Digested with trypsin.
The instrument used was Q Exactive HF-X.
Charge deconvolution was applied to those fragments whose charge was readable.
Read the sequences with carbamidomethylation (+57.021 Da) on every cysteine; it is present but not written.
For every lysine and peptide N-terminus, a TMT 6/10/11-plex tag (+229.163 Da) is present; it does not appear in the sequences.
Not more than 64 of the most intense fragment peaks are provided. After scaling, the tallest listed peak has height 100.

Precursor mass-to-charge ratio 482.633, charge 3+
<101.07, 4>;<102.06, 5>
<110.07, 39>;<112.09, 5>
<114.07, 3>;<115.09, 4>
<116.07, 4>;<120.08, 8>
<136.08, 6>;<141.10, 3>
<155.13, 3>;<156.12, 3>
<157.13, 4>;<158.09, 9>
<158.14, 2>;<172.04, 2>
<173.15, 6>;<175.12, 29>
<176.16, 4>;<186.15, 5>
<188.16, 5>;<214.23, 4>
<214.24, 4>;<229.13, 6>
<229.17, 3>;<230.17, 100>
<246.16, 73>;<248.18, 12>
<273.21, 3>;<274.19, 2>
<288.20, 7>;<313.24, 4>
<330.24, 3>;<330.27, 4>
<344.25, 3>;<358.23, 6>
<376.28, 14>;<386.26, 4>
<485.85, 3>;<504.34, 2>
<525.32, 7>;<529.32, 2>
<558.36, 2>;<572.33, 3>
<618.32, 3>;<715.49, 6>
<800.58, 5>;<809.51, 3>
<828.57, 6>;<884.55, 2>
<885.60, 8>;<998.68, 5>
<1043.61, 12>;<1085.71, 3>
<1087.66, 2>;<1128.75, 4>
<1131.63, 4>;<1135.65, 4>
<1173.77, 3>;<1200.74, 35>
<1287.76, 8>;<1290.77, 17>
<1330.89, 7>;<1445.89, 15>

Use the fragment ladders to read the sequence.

For the precursor at m/z 482.633 in charge state 3+, the neutral mass is 1444.877 Da.

y ions, from the C-terminus, starting at water plus a proton (19.018):
y1 175.12: +156.10 = R
y2 246.16: +71.04 = A
y? 618.32: +372.16 = a gap consistent with W + W
From: last y ion; to: whole peptide (MH+); difference: 827.56 = a gap, left open

With a proton (1.007) as the starting point, the b ladder from the N-terminus reads:
b1 358.23: +357.22 = Q with the terminal +229.16
b2 715.49: +357.26 = K(+229.16)
b3 828.57: +113.08 = L/I
b4 885.60: +57.03 = G
b5 998.68: +113.08 = L/I
b6 1085.71: +87.03 = S
b7 1200.74: +115.03 = D
From the last b ion up to MH+ less water: 227.13 = a gap that could be A + R, or L/I + N, or Q + V

Peptide: QKIGLSDAR | calculated mass: 1444.877 Da. Telling L from I takes more than these masses.

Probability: 0.99
Peak labels: imm. Q (101.07) | imm. R-NH3 (112.09) | y1-NH3 (158.09) | y1 (175.12) | y2-NH3 (229.13) | whole tag (230.17) | y2 (246.16) | a1 (330.24) | b1 (358.23) | y6 (618.32) | b2 (715.49) | a3 (800.58) | b3 (828.57) | b4 (885.60) | b5 (998.68) | b6 (1085.71) | b7 (1200.74) | prec (1445.89)